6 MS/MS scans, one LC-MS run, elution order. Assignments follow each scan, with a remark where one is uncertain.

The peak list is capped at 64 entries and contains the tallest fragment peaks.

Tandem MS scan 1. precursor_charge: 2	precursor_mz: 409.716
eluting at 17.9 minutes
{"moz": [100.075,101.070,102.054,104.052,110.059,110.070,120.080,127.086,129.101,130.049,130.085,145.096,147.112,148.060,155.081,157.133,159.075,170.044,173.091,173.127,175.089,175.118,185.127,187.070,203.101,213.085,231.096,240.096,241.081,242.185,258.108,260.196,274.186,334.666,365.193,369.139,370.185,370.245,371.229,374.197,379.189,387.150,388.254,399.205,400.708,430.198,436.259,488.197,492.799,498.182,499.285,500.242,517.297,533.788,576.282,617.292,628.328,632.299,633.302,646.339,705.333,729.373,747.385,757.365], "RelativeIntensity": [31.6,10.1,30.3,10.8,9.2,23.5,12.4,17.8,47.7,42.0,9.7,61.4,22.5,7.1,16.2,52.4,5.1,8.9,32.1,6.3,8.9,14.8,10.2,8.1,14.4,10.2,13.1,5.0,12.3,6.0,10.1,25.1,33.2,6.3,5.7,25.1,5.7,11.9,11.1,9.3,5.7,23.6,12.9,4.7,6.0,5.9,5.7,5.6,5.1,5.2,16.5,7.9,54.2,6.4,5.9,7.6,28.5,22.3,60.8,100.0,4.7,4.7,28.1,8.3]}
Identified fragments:
| m/z | ion |
|---|---|
| 147.11 | y(1) +K |
| 260.20 | y(2) +L |
| 388.25 | y(3) +Q |
| 517.30 | y(4) +E |
| 646.34 | y(5) +E |
| 747.39 | y(6) +T |
| 374.20 | y(6)^2+ |
| 173.09 | b(2) +AT |
| 129.10 | y(1)-H2O |
| 130.09 | y(1)-NH3 |
| 242.19 | y(2)-H2O |
| 370.25 | y(3)-H2O |
| 371.23 | y(3)-NH3 |
| 499.29 | y(4)-H2O |
| 628.33 | y(5)-H2O |
| 729.37 | y(6)-H2O |
| 365.19 | y(6)-H2O^2+ |
| 155.08 | b(2)-H2O |
| 145.10 | a(2) |
| 400.71 | p-H2O^2+ |
| 369.14 | EEQ-H2O internal |
| 387.15 | EEQ internal |
| 488.20 | TEEQ internal |
| 101.07 | imm. Q |
| 102.05 | imm. E |
Ranked matches:
1) ATEEQLK: good, 95%
Formula: C34H59N9O14 | Intensity explained: 53%

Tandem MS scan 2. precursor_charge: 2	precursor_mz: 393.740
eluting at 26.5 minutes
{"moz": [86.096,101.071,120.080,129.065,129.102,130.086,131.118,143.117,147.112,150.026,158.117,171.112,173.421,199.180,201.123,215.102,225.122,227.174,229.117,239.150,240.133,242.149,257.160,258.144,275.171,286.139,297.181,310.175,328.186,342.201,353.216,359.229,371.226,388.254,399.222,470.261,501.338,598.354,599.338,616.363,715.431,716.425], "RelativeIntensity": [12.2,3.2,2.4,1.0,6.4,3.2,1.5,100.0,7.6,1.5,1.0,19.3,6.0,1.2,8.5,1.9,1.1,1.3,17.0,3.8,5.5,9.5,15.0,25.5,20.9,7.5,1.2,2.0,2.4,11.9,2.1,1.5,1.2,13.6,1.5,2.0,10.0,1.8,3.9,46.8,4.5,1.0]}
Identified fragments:
| m/z | ion |
|---|---|
| 147.11 | y(1) +K |
| 275.17 | y(2) +Q |
| 388.25 | y(3) +I |
| 501.34 | y(4) +L |
| 616.36 | y(5) +D |
| 715.43 | y(6) +V |
| 171.11 | b(2) +AV |
| 286.14 | b(3) +D |
| 399.22 | b(4) +L |
| 129.10 | y(1)-H2O |
| 130.09 | y(1)-NH3 |
| 257.16 | y(2)-H2O |
| 371.23 | y(3)-NH3 |
| 598.35 | y(5)-H2O |
| 599.34 | y(5)-NH3 |
| 143.12 | a(2) |
| 258.14 | a(3) |
| 199.18 | LI-CO internal |
| 201.12 | DL-CO internal |
| 215.10 | VD internal |
| 227.17 | LI internal |
| 229.12 | DL internal |
| 242.15 | IQ internal |
| 328.19 | VDL internal |
| 342.20 | DLI internal |
| 470.26 | DLIQ internal |
| 86.10 | imm. L/I |
| 101.07 | imm. Q |
Ranked matches:
1) AVDLIQK: good, 95%
Formula: C35H63N9O11 | Intensity explained: 92%

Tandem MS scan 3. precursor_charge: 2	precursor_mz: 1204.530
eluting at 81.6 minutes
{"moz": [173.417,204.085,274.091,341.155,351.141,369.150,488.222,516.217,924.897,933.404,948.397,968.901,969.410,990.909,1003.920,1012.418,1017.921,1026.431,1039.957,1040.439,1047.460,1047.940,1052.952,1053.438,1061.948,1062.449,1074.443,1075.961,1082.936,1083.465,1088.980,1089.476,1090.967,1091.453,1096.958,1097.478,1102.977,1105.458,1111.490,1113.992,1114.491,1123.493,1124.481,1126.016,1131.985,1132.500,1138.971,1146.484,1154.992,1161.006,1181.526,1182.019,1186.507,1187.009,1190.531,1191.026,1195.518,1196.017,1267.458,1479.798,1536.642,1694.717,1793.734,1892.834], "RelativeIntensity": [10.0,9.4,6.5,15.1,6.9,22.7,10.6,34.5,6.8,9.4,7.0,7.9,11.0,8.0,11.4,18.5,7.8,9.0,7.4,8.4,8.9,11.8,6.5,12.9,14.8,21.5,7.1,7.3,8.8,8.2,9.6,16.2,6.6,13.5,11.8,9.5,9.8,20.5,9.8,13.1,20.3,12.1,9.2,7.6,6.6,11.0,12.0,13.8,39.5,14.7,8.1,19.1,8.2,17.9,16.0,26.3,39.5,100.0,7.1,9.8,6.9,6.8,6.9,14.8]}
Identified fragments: no ion series assigned
Ranked matches: not identified

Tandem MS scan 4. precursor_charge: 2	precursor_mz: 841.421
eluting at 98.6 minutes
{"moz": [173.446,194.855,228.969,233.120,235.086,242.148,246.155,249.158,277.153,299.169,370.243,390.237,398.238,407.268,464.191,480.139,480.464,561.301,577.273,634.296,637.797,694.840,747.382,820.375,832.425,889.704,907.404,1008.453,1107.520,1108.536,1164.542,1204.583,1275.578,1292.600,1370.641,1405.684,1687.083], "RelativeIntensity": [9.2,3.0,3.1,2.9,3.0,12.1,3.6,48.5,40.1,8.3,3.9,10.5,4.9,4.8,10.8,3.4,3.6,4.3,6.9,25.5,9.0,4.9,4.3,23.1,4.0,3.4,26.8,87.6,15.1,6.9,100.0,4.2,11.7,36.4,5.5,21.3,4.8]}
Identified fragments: no ion series assigned
Ranked matches: unknown

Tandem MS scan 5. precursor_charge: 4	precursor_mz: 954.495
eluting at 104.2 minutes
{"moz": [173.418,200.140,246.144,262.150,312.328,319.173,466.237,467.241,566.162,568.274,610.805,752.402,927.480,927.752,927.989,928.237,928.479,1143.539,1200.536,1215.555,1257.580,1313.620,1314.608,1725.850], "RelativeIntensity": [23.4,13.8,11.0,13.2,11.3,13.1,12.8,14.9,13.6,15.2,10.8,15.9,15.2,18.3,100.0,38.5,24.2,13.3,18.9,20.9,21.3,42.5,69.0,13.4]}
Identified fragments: no ion series assigned
Ranked matches: unknown

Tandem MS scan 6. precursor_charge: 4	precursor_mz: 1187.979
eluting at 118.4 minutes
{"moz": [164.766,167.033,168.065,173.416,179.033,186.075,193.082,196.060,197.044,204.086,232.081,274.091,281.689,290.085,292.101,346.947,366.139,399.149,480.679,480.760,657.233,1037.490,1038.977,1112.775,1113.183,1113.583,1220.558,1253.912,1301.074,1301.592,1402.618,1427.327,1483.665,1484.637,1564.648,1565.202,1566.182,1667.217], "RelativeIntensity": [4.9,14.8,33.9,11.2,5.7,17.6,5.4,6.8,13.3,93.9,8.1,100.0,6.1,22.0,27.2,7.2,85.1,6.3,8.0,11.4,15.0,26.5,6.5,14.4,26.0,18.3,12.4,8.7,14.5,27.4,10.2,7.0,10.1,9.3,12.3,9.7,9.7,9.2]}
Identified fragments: no ion series assigned
Ranked matches: no reliable match

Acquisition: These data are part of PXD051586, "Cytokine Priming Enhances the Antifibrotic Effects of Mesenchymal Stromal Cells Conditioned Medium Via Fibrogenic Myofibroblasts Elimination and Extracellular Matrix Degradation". Taxon: Homo sapiens. Sample conditions: strain: adipose-derived mesenchymal stromal cells; material: conditioned medium; treatment: none (resting); extract: proteins retained on 3 kDa filter. Enzymatic digestion was performed using trypsin. Spectra from Orbitrap Fusion.